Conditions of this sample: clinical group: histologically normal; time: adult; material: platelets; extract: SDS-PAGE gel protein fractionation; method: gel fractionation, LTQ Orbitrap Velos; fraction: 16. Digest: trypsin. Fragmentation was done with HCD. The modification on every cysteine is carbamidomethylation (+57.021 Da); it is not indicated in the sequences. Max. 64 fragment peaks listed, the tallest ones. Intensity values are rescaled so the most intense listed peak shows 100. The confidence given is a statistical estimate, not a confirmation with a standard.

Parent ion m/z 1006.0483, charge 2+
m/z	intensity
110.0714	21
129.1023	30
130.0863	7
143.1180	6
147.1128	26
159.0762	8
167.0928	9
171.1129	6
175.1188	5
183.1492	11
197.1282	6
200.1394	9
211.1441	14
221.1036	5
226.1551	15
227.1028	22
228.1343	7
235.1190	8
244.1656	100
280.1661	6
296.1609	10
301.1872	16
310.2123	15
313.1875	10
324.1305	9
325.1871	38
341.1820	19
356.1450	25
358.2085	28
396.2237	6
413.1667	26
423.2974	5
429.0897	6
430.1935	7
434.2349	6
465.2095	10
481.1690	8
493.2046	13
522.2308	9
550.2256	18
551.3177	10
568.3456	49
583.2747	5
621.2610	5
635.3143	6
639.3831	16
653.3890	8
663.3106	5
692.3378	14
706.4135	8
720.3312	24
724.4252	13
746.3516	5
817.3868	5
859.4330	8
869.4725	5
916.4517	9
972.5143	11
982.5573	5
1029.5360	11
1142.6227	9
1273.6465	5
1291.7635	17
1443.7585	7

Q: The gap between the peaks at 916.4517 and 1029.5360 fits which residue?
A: Observed 113.0843, residue mass 113.0841, matched to leucine or isoleucine (L/I).

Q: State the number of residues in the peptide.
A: Length: 18 residues.

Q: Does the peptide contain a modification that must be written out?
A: Yes. On the peptide: carbamylation on the N-terminus.

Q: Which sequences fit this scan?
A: (carb)-VAPEEHPILLTEAPLNPK 99%

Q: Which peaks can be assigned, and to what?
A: 147.1128 [y1+] | 244.1656 [y2+] | 358.2085 [y3+] | 568.3456 [y5+] | 639.3831 [y6+] | 869.4725 [y8+] | 982.5573 [y9+] | 653.3890 [y12++] | 916.4517 [b8+] | 1029.5360 [b9+] | 1142.6227 [b10+] | 1443.7585 [b13+] | 129.1023 [y1-H2O+] | 130.0863 [y1-NH3+] | 226.1551 [y2-H2O+] | 341.1820 [y3-NH3+] | 551.3177 [y5-NH3+] | 325.1871 [int PLN] | 356.1450 [int PEE] | 396.2237 [int APLN] | 493.2046 [int PEEH] | 110.0714 [H immonium]

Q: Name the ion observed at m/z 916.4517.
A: m/z 916.4517 is b8+: the first 8 residues (VAPEEHPI), charge 1+.

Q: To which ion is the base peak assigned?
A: At m/z 244.1656 the ion is y2+, which denotes the last 2 residues (PK), charge 1+.

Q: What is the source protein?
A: Putative beta-actin-like protein 3 (POTEKP, Q9BYX7), residues 96 to 113; the same sequence is also encoded elsewhere (other genes: 3).

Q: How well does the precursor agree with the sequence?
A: Theory gives m/z 1006.0466; the error is then +1.7 ppm.